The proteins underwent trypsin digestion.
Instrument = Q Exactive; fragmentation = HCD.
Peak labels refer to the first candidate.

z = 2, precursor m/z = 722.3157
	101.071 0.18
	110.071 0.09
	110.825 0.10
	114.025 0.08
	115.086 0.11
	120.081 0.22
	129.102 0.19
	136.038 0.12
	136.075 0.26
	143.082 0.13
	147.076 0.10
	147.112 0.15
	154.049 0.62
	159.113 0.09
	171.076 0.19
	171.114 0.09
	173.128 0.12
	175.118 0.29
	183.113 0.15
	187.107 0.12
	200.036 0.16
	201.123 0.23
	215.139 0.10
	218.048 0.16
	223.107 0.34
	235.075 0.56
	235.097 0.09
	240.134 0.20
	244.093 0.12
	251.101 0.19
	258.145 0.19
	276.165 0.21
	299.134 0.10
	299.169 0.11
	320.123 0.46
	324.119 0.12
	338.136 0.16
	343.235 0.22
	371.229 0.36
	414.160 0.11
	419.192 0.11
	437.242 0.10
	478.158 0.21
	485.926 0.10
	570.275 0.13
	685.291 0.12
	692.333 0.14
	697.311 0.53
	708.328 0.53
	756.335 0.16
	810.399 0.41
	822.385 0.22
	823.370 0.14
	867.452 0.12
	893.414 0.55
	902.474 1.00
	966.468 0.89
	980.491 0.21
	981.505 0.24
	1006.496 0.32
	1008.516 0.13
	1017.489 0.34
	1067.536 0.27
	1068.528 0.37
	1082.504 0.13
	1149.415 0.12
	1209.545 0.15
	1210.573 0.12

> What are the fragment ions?
175.118  y_1 +R
276.165  y_2 +T
570.275  y_4 +M[Oxidation]F
685.291  y_5 +D
756.335  y_6 +A
966.468  y_8 +PI
1209.545  y_10 +QD
235.075  b_2 +SM[Oxidation]
478.158  b_4 +QD
692.333  y_6-CH4SO
902.474  y_8-CH4SO
1017.489  y_9-CH4SO
171.076  b_2-CH4SO
299.134  b_3-CH4SO
414.160  b_4-CH4SO
101.071  Q immonium
120.081  F immonium

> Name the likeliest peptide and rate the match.
SM[Oxidation]QDPIADM[Oxidation]FTR
Conf.: 99%

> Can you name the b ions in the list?
b2 and b4.

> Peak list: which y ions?
y1, y2, y4, y5, y6, y8 and y10.

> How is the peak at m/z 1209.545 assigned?
Ion y_10 is the peak at m/z 1209.545: the last 10 residues (QDPIADMFTR), charge 1+.